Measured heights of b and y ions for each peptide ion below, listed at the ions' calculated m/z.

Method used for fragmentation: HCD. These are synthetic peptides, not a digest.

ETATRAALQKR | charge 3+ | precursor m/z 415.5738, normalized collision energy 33
152.111: 6 = y2++
175.119: 289 = y1
231.098: 11 = b2
272.682: 31 = y4++
303.214: 150 = y2
308.200: 11 = y5++
343.719: 7 = y6++
421.770: 98 = y7++
431.272: 380 = y3
472.293: 365 = y8++
507.812: 999 = y9++
544.357: 227 = y4
558.336: 352 = y10++
615.394: 80 = y5
686.431: 92 = y6
701.358: 9 = b7

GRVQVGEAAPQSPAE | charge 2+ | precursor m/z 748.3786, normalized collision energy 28
148.060: 15 = y1
214.130: 12 = b2
219.098: 67 = y2
313.198: 11 = b3
316.150: 999 = y3
363.698: 2 = b7++
399.217: 11 = b8++
403.182: 372 = y4
434.735: 21 = b9++
441.257: 38 = b4
483.262: 12 = b10++
531.241: 12 = y5
540.325: 66 = b5
547.291: 26 = b11++
590.807: 103 = b12++
597.347: 16 = b6
628.294: 547 = y6
639.333: 33 = b13++
674.852: 39 = b14++
699.331: 71 = y7
726.389: 80 = b7
770.368: 13 = y8
797.426: 111 = b8
868.464: 786 = b9
899.411: 2 = y9
956.432: 13 = y10
965.516: 17 = b10
1055.500: 5 = y11
1093.575: 202 = b11
1180.607: 462 = b12
1183.559: 2 = y12
1348.697: 3 = b14

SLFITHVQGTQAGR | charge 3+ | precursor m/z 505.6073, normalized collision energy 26
175.119: 27 = y1
201.123: 219 = b2
232.140: 10 = y2
303.178: 25 = y3
348.192: 48 = b3
431.236: 31 = y4
477.249: 117 = y9++
527.773: 224 = y10++
532.284: 17 = y5
542.793: 18 = b10++
584.315: 192 = y11++
589.305: 71 = y6
657.849: 999 = y12++
714.391: 19 = y13++
717.364: 89 = y7
816.432: 62 = y8
1054.539: 18 = y10

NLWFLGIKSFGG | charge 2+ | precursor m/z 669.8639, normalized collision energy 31
133.061: 77 = y2
228.134: 606 = b2
280.129: 37 = y3
367.161: 17 = y4
414.214: 999 = b3
495.256: 592 = y5
530.303: 140 = b9++
556.300: 15 = y10++
561.282: 233 = b4
608.340: 140 = y6
665.362: 816 = y7
674.366: 67 = b5
731.388: 32 = b6
778.446: 667 = y8
844.472: 34 = b7
925.514: 688 = y9
1059.599: 57 = b9
1111.594: 380 = y10

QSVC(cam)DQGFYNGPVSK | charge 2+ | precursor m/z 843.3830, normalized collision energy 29
147.113: 199 = y1
216.098: 407 = b2
234.145: 777 = y2
315.166: 436 = b3
333.213: 46 = y3
430.266: 436 = y4
487.287: 999 = y5
590.224: 125 = b5
601.330: 596 = y6
764.394: 584 = y7
911.462: 266 = y8
968.484: 965 = y9
1096.542: 349 = y10
1211.569: 486 = y11
1371.600: 643 = y12
1470.668: 197 = y13

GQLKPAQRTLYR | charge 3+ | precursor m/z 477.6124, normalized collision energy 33
175.119: 76 = y1
186.087: 285 = b2
299.171: 41 = b3
338.182: 7 = y2
418.741: 7 = y6++
440.262: 8 = b8++
451.266: 8 = y3
454.259: 26 = y7++
502.785: 999 = y8++
552.314: 21 = y4
566.833: 431 = y9++
623.375: 597 = y10++
628.859: 9 = b11++

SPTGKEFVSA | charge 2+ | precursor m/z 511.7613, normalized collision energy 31
177.087: 999 = y2
185.092: 296 = b2
276.155: 27 = y3
286.140: 47 = b3
374.187: 58 = b7++
423.721: 67 = b8++
467.237: 52 = b9++
468.245: 288 = y9++
471.256: 73 = b5
600.299: 92 = b6
680.361: 37 = y6
737.383: 179 = y7
747.367: 378 = b7
838.430: 337 = y8
846.436: 456 = b8
933.468: 45 = b9
935.483: 18 = y9

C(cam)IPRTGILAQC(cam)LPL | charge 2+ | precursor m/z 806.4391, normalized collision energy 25
229.155: 999 = y2
274.122: 135 = b2
342.239: 51 = y3
456.260: 13 = b8++
491.779: 10 = b9++
502.269: 12 = y4
527.276: 21 = b4
555.808: 57 = b10++
628.324: 13 = b5
635.823: 68 = b11++
669.882: 15 = y12++
685.345: 11 = b6
692.365: 11 = b12++
798.429: 74 = b7
911.513: 58 = b8
982.550: 60 = b9
984.555: 35 = y9
1110.609: 81 = b10
1270.640: 23 = b11
1338.756: 21 = y12
1383.724: 103 = b12

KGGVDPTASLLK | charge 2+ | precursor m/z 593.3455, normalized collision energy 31
147.113: 446 = y1
186.124: 82 = b2
243.145: 21 = b3
260.197: 358 = y2
328.174: 15 = b7++
342.214: 128 = b4
363.693: 12 = b8++
365.229: 16 = y7++
373.281: 69 = y3
407.209: 76 = b9++
457.241: 641 = b5
460.313: 123 = y4
463.751: 28 = b10++
520.293: 15 = b11++
531.350: 61 = y5
632.398: 34 = y6
655.341: 37 = b7
726.378: 124 = b8
729.451: 999 = y7
813.410: 313 = b9
844.477: 296 = y8
926.494: 580 = b10
943.546: 31 = y9
1000.567: 176 = y10
1039.578: 335 = b11
1057.589: 654 = y11

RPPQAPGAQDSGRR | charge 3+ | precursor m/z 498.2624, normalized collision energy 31
175.119: 149 = y1
194.624: 23 = y3++
238.140: 999 = y4++
240.140: 47 = b4++
254.161: 29 = b2
275.658: 33 = b5++
295.654: 34 = y5++
324.185: 16 = b6++
352.696: 43 = b7++
359.683: 64 = y6++
388.214: 62 = b8++
395.202: 45 = y7++
452.243: 18 = b9++
472.239: 121 = y9++
475.274: 66 = y4
479.272: 114 = b4
507.757: 48 = y10++
509.757: 24 = b10++
550.310: 223 = b5
571.787: 18 = y11++
590.300: 69 = y5
620.313: 182 = y12++
659.834: 224 = b13++
668.839: 930 = y13++
704.384: 130 = b7
718.359: 39 = y6
775.421: 131 = b8
903.480: 21 = b9
943.470: 19 = y9
1018.506: 310 = b10

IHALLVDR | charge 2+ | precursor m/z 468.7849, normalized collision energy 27
175.119: 102 = y1
251.150: 495 = b2
290.146: 14 = y2
322.187: 170 = b3
389.214: 41 = y3
412.243: 903 = y7++
435.271: 37 = b4
502.298: 106 = y4
548.355: 17 = b5
615.382: 247 = y5
647.424: 7 = b6
686.420: 999 = y6
762.451: 12 = b7
823.478: 37 = y7

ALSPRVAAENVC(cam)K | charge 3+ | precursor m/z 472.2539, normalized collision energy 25
147.113: 14 = y1
185.128: 99 = b2
260.631: 3 = y4++
272.160: 15 = b3
307.143: 29 = y2
325.152: 2 = y5++
406.212: 6 = y3
520.255: 28 = y4
523.774: 3 = y9++
572.301: 187 = y10++
615.817: 999 = y11++
649.297: 13 = y5
672.359: 67 = y12++
695.420: 6 = b7
720.334: 15 = y6
766.457: 3 = b8

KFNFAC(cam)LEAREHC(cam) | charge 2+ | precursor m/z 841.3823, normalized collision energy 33
179.048: 539 = y1
276.171: 280 = b2
316.107: 450 = y2
390.214: 186 = b3
445.150: 102 = y3
537.282: 154 = b4
537.726: 82 = y8++
573.245: 50 = y9++
601.251: 235 = y4
608.319: 167 = b5
619.311: 31 = b10++
646.779: 95 = y10++
672.288: 714 = y5
683.832: 45 = b11++
703.801: 317 = y11++
752.362: 465 = b12++
768.350: 86 = b6
777.335: 214 = y12++
801.331: 553 = y6
881.434: 64 = b7
914.415: 484 = y7
1010.476: 58 = b8
1074.446: 995 = y8
1145.483: 999 = y9
1292.551: 410 = y10
1366.657: 52 = b11
1406.594: 339 = y11
1553.662: 105 = y12